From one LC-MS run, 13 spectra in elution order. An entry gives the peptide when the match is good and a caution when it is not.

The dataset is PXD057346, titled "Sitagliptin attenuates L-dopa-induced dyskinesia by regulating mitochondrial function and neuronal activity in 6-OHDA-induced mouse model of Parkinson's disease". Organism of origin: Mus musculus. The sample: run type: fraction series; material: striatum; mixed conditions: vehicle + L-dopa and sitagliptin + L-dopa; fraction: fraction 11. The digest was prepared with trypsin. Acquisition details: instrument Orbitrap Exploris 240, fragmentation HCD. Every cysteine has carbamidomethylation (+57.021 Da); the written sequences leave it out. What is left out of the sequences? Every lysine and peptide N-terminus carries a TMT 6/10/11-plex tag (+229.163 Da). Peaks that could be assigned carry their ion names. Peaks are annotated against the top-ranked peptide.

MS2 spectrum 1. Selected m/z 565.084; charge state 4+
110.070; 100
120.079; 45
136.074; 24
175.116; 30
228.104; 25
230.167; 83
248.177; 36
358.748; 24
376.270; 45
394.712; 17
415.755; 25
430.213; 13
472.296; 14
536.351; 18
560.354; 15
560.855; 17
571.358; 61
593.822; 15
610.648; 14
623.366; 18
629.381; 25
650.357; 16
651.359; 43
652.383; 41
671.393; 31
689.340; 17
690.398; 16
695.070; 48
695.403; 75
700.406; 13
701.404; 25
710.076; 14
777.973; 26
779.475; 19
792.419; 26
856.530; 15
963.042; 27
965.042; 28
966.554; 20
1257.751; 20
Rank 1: unidentified

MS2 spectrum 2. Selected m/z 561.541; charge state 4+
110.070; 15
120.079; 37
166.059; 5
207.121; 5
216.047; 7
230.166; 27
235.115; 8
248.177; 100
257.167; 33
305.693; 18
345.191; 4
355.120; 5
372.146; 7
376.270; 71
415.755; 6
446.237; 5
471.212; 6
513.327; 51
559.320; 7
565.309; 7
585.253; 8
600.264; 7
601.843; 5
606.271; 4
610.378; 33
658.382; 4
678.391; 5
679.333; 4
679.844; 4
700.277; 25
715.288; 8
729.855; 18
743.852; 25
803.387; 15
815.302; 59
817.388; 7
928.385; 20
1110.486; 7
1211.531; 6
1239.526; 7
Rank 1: unassigned

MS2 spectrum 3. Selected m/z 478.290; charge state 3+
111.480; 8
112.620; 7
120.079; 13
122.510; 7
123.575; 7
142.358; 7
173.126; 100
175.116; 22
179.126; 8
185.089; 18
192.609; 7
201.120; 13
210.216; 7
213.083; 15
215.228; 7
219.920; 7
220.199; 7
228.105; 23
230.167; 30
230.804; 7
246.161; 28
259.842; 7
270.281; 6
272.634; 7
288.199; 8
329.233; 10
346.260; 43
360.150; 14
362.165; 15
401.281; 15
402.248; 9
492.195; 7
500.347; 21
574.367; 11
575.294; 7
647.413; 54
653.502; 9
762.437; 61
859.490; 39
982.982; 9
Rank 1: none found

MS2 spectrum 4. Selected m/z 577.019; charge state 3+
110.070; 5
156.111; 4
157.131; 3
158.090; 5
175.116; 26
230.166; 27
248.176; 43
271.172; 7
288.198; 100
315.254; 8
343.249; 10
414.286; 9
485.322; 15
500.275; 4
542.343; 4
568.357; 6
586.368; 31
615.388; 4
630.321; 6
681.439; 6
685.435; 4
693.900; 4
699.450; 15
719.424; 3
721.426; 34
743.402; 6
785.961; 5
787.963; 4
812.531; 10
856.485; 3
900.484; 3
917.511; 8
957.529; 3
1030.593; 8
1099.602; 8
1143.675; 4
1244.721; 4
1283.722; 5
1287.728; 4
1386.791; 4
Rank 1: unidentified

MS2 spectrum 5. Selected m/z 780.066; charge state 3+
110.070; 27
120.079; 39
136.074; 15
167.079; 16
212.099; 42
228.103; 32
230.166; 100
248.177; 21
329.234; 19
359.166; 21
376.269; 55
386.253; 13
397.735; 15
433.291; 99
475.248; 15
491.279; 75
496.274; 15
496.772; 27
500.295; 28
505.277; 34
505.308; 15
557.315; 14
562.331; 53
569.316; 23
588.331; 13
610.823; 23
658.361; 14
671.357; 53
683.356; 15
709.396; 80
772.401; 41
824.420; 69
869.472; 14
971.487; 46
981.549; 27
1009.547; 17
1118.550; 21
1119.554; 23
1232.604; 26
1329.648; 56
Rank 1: none found

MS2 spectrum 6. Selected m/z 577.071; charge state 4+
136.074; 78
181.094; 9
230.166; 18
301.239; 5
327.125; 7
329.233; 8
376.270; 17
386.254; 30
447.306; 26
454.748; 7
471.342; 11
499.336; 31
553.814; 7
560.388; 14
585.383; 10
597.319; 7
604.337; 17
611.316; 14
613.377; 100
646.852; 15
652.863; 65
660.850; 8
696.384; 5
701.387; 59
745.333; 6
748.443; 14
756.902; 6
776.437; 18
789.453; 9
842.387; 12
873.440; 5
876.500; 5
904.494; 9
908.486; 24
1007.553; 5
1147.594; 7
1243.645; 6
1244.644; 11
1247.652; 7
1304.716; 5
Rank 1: unknown

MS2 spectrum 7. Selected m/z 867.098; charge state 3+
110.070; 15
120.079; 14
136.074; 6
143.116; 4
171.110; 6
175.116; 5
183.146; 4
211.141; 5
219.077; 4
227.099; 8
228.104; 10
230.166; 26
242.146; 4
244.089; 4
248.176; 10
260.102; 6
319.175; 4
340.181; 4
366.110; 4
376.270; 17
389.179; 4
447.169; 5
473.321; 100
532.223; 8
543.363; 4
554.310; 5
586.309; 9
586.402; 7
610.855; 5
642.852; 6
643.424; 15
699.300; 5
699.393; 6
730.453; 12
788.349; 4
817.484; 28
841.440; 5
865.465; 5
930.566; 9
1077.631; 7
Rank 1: no confident match

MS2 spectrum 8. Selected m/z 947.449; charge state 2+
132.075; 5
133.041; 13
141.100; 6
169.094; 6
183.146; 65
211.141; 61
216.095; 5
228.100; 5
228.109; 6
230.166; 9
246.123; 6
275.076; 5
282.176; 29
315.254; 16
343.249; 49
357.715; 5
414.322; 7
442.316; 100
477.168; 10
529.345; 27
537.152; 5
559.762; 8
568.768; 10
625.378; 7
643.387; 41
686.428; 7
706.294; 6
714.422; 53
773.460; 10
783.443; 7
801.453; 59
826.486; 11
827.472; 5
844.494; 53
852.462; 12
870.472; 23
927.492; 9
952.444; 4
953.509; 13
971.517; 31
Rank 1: no confident match

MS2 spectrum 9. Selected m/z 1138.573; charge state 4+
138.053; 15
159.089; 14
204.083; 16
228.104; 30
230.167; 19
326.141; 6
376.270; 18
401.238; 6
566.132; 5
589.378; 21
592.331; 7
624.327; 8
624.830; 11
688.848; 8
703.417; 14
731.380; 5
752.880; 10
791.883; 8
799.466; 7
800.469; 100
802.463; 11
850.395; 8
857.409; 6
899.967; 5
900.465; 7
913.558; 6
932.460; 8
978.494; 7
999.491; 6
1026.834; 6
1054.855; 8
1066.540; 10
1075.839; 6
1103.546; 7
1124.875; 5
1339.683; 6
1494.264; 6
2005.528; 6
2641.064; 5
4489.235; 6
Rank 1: unassigned

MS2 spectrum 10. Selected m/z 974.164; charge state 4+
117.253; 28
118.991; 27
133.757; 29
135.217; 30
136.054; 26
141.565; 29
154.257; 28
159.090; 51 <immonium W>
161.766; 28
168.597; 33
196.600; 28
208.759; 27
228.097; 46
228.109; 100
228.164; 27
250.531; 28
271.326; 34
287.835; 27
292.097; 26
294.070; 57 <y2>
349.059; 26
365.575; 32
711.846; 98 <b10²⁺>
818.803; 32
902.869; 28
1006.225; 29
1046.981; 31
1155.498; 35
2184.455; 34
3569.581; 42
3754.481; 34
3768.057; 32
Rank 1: EQDRSFTTLDWSWLQMEDEERCSLEQACD [tentative]

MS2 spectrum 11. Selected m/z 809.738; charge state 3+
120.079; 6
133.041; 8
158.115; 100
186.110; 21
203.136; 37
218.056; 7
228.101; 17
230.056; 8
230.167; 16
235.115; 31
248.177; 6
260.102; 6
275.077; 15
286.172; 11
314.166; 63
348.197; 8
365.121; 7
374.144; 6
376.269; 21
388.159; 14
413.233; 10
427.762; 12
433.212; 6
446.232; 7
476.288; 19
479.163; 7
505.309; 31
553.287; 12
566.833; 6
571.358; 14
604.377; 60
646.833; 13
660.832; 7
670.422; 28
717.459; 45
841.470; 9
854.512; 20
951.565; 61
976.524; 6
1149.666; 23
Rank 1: unknown

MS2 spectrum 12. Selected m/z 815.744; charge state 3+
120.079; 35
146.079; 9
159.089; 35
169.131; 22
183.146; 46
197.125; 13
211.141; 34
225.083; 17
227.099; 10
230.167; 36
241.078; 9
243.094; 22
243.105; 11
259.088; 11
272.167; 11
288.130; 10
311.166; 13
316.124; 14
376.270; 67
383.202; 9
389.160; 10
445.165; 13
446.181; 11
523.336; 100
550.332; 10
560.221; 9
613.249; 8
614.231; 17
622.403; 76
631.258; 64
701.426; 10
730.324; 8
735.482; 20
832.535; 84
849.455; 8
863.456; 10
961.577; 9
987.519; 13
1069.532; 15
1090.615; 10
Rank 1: unidentified

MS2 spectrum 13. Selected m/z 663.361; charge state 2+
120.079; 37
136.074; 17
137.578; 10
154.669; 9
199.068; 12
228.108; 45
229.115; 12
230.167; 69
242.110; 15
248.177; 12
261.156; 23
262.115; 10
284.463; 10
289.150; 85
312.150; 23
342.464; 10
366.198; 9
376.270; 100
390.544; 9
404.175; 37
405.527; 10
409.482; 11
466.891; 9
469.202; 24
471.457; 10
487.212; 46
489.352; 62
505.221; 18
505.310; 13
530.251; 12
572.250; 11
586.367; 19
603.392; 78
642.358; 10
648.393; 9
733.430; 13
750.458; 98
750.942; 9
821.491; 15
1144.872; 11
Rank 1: unidentified